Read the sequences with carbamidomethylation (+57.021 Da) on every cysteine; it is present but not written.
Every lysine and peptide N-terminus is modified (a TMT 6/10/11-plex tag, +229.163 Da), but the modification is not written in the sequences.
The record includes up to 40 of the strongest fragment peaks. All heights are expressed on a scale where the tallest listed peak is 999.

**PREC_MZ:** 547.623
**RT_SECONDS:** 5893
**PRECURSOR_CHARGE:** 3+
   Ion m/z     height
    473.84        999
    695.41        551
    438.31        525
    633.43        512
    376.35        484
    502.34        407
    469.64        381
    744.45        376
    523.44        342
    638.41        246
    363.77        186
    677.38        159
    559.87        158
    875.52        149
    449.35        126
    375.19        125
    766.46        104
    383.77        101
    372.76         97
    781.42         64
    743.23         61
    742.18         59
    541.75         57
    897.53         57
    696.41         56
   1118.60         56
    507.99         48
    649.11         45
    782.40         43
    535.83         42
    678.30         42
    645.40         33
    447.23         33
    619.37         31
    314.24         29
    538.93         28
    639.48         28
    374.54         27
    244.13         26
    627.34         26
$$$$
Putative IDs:
  GCPTVMAGDFK [0.99]
Theoretical neutral mass: 1639.8468 Da | Explained intensity: 87% | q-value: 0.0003 | Source protein: Tudor domain-containing protein 7 (TDRD7, Q8NHU6) | Protein's organism: Homo sapiens | Stretches of unproven order: G1-C2, P3-T4
Fragment assignments:
473.84	b7^2
695.41	y4
438.31	b6^2
633.43	b10^2
376.35	y1
502.34	b8^2
744.45	b5
523.44	y2
638.41	y3
363.77	b5-H2O^2
677.38	y4-H2O or y10^2
559.87	b9^2
875.52	b6
449.35	y6^2
375.19	y5-NH3^2 or y5-H2O^2
766.46	y5
383.77	y5^2
372.76	b5^2
541.75	parent-H2O^3
897.53	y6
696.41	y4 iso1
1118.60	b9
645.40	b4
447.23	b2
639.48	y3 iso1
627.34	b4-H2O

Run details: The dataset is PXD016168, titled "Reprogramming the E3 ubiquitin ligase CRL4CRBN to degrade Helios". Species of origin: Homo sapiens. Sample details: run type: fraction series; strain: Jurkat; material: cells; health: T-cell acute lymphoblastic leukemia cell line; time: 4 hours; tmt channels: vehicle (DMSO) x3, ALV1 1 µM, ALV2 1 µM; fraction: 13. Protein cleavage by trypsin. Instrument: Orbitrap Fusion Lumos; fragmentation: CID. Fragment tolerance: 0.5 m/z.